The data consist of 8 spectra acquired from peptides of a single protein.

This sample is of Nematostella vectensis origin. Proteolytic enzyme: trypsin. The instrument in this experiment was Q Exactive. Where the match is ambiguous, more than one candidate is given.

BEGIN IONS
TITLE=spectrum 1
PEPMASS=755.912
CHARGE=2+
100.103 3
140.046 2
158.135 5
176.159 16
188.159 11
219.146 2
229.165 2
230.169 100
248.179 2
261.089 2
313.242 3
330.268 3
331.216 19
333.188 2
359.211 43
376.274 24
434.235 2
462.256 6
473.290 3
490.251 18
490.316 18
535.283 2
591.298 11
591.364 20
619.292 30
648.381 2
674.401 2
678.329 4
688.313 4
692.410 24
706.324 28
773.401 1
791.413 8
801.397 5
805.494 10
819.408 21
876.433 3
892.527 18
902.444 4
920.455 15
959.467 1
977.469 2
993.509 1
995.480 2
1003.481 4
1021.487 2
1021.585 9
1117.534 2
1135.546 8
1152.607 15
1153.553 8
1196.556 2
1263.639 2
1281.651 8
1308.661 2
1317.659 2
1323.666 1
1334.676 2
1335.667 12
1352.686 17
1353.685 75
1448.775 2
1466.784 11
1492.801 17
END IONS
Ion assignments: {"230.169": "tag ion", "261.089": "int ME", "331.216": "a1", "359.211": "b1", "376.274": "y1", "462.256": "a2", "473.290": "y2-NH3", "490.251": "b2", "490.316": "y2", "591.298": "a3", "591.364": "y3", "619.292": "b3", "674.401": "y4-H2O", "678.329": "a4", "688.313": "b4-H2O", "692.410": "y4", "706.324": "b4", "791.413": "a5", "801.397": "b5-H2O", "805.494": "y5", "819.408": "b5", "892.527": "y6", "902.444": "b6-H2O", "920.455": "b6", "1117.534": "b8-H2O", "1135.546": "b8", "1152.607": "y8"}
Top candidate: [+229.1629]-EMESLTTNK[+229.1629] 99%

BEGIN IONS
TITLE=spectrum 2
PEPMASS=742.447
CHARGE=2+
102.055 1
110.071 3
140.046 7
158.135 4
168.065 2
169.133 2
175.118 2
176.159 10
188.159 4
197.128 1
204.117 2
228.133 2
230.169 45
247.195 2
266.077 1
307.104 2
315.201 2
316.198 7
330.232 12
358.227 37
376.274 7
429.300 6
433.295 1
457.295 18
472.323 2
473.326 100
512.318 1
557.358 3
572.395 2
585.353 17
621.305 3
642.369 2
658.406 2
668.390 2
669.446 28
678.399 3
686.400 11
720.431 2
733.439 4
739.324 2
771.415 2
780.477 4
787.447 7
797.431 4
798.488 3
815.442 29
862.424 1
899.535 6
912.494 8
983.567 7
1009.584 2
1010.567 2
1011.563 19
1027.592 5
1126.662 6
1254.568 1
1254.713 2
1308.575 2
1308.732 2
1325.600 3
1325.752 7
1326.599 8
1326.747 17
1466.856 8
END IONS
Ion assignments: {"102.055": "immonium E", "169.133": "int PV-CO", "197.128": "int PV", "228.133": "int VQ", "230.169": "tag ion", "330.232": "a1", "358.227": "b1", "376.274": "y1", "429.300": "a2", "457.295": "b2", "473.326": "y2", "557.358": "a3", "572.395": "y3", "585.353": "b3", "658.406": "a4", "668.390": "b4-H2O", "669.446": "y4", "686.400": "b4", "733.439": "parent-H2O++", "780.477": "y5-H2O", "787.447": "a5", "797.431": "b5-H2O", "798.488": "y5", "815.442": "b5", "899.535": "y6", "912.494": "b6", "983.567": "a7", "1009.584": "y7-H2O", "1010.567": "y7-NH3", "1011.563": "b7", "1027.592": "y7", "1126.662": "y8"}
Top candidate: [+229.1629]-QVQTEPVPK[+229.1629] 99%

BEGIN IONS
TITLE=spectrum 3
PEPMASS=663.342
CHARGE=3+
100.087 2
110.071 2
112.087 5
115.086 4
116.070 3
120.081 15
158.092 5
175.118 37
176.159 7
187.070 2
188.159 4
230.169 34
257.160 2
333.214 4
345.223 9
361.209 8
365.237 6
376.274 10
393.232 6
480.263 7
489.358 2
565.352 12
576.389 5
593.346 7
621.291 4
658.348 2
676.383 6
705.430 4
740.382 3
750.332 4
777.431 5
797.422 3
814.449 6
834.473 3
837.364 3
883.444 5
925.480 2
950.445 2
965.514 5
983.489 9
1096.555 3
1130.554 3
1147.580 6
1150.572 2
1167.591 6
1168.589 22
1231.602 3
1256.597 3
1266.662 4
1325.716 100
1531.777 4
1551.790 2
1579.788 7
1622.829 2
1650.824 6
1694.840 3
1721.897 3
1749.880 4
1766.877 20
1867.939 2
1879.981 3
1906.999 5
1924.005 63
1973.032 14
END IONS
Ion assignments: {"112.087": "immonium R-NH3", "120.081": "immonium F", "158.092": "y1-NH3", "175.118": "y1", "230.169": "tag ion", "257.160": "y2-NH3", "345.223": "y3", "365.237": "a1", "393.232": "b1", "480.263": "b2", "565.352": "a3", "593.346": "b3", "658.348": "y6", "676.383": "b4-CH4SO", "740.382": "b4", "777.431": "b5-CH4SO", "797.422": "y7-NH3", "814.449": "y7", "925.480": "y8-H2O", "983.489": "y9-NH3", "1130.554": "y10-NH3", "1147.580": "y10", "1231.602": "y11-NH3", "1266.662": "b9-CH4SO", "1531.777": "y14-CH4SO", "1579.788": "b12-CH4SO", "1650.824": "b13-CH4SO"}
Top candidate: [+229.1629]-YSIM[+15.9949]TFGERPSEAVR 99%

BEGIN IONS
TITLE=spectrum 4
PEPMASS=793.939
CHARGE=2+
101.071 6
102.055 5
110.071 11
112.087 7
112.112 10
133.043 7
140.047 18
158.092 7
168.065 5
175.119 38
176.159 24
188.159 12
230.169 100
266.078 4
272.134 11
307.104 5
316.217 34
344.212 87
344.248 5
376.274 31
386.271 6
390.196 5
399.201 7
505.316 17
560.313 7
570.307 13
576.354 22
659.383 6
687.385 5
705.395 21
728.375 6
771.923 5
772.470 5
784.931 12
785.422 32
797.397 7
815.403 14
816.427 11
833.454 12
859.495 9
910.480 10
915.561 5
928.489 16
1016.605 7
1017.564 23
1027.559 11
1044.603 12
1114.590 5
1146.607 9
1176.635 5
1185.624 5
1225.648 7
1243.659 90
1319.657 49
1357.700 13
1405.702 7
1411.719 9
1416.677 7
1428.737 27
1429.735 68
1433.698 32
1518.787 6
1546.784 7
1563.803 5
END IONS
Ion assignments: {"102.055": "immonium E", "112.087": "immonium R-NH3", "158.092": "y1-NH3", "175.119": "y1", "230.169": "tag ion", "272.134": "y2-NH3", "316.217": "a1", "344.212": "b1", "560.313": "y5", "570.307": "b3", "659.383": "y6", "728.375": "b5", "772.470": "y7", "784.931": "parent-H2O++", "785.422": "parent-NH3++", "797.397": "b6-H2O", "815.403": "b6", "859.495": "y8", "910.480": "b7-H2O", "928.489": "b7", "1017.564": "y10", "1027.559": "b8", "1114.590": "b9", "1146.607": "y11", "1185.624": "b10", "1225.648": "y12-H2O", "1243.659": "y12"}
Top candidate: [+229.1629]-NPEGTSIVSALNR 99%

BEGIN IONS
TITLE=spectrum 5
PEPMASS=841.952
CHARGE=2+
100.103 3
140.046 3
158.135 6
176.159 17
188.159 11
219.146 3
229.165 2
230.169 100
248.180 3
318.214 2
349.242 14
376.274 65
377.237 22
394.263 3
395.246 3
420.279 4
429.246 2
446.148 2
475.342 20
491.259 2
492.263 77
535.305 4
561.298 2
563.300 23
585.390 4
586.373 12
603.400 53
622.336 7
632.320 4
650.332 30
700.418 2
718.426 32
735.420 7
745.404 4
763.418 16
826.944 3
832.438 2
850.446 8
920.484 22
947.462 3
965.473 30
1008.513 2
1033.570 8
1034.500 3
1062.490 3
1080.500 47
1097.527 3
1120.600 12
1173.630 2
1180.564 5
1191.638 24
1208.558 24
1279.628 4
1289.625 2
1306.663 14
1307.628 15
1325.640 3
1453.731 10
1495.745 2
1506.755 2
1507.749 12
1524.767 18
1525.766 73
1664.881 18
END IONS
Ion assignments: {"230.169": "tag ion", "349.242": "a1", "376.274": "y1", "377.237": "b1", "446.148": "int SDDQ", "475.342": "y2", "492.263": "b2", "535.305": "a3", "563.300": "b3", "585.390": "y3-H2O", "586.373": "y3-NH3", "603.400": "y3", "622.336": "a4", "632.320": "b4-H2O", "650.332": "b4", "700.418": "y4-H2O", "718.426": "y4", "735.420": "a5", "745.404": "b5-H2O", "763.418": "b5", "832.438": "b6-H2O", "850.446": "b6", "920.484": "y6", "947.462": "b7-H2O", "965.473": "b7", "1033.570": "y7", "1062.490": "b8-H2O", "1080.500": "b8", "1120.600": "y8", "1173.630": "y9-H2O", "1180.564": "a9", "1191.638": "y9", "1208.558": "b9", "1279.628": "a10", "1289.625": "b10-H2O", "1306.663": "y10", "1307.628": "b10"}
Top candidate: [+229.1629]-FDASLSDDQVK[+229.1629] 99%

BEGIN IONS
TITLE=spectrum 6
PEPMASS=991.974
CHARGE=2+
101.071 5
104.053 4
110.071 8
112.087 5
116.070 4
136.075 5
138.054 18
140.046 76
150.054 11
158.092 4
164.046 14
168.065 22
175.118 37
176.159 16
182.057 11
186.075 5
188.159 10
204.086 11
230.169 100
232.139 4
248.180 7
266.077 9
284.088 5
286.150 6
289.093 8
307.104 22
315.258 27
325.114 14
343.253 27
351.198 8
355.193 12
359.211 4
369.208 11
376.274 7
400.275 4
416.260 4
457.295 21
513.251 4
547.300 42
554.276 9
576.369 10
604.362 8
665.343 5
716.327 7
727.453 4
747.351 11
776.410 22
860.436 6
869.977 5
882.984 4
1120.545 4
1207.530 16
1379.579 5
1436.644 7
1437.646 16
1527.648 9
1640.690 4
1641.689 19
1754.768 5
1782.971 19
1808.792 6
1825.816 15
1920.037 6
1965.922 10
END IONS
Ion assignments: {"101.071": "immonium Q", "104.053": "immonium M", "112.087": "immonium R-NH3", "158.092": "y1-NH3", "175.118": "y1", "230.169": "tag ion", "286.150": "y2-NH3", "315.258": "a1", "343.253": "b1", "416.260": "y3", "457.295": "b2", "547.300": "y4", "576.369": "a3", "604.362": "b3", "776.410": "b5", "1120.545": "b8", "1207.530": "y10", "1379.579": "y12", "1436.644": "b11", "1640.690": "y14"}
Top candidate: [+229.1629]-INFGDSEQNSDMLQR 99%

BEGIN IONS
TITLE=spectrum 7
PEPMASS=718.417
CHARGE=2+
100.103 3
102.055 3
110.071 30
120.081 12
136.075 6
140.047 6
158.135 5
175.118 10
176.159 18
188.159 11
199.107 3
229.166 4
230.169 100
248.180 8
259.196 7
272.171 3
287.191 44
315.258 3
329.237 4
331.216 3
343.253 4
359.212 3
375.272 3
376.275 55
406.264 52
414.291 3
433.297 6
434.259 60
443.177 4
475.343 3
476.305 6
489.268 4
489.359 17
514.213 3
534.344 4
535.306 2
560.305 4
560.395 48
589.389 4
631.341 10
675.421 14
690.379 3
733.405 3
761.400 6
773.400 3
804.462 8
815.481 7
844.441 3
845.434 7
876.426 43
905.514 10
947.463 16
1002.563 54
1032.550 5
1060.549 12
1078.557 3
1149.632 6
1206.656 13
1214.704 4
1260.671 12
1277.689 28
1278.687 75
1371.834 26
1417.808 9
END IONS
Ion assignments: {"102.055": "immonium E", "120.081": "immonium F", "199.107": "int PT", "230.169": "tag ion", "259.196": "a1", "287.191": "b1", "376.275": "y1", "406.264": "a2", "434.259": "b2", "443.177": "int PTED", "489.359": "y2", "514.213": "int PTEDA", "560.395": "y3", "675.421": "y4", "733.405": "a5", "761.400": "b5", "804.462": "y5", "876.426": "b6", "905.514": "y6", "947.463": "b7", "1002.563": "y7", "1032.550": "a8", "1060.549": "b8", "1149.632": "y8"}
Top candidate: [+229.1629]-GFPTEDALK[+229.1629] 99%

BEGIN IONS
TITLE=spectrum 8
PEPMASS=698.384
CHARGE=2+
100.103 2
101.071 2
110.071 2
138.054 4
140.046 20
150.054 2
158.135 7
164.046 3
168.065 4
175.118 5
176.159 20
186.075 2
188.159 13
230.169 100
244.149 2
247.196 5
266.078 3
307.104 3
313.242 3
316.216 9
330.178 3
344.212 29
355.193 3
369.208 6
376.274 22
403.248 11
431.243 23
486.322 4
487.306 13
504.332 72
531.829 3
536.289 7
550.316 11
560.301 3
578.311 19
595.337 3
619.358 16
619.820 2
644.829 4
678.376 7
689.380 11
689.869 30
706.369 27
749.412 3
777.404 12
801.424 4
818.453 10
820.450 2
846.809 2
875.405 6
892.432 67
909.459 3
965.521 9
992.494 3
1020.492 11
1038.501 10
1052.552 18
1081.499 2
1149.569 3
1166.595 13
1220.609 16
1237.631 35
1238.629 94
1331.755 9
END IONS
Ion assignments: {"101.071": "immonium Q", "230.169": "tag ion", "316.216": "a1", "344.212": "b1", "376.274": "y1", "403.248": "a2", "431.243": "b2", "486.322": "y2-H2O", "487.306": "y2-NH3", "504.332": "y2", "550.316": "a3", "560.301": "b3-H2O", "578.311": "b3", "619.358": "y3", "678.376": "a4", "689.380": "parent-H2O++", "689.869": "parent-NH3++", "706.369": "b4", "749.412": "a5", "777.404": "b5", "801.424": "y5-NH3", "818.453": "y5", "875.405": "b6-NH3", "892.432": "b6", "965.521": "y6", "992.494": "a7", "1020.492": "b7", "1052.552": "y7"}
Top candidate: [+229.1629]-NSFQADQK[+229.1629] 99%

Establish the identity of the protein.
VWFA domain-containing protein (NEMVEDRAFT_v1g207953, A7S7E3).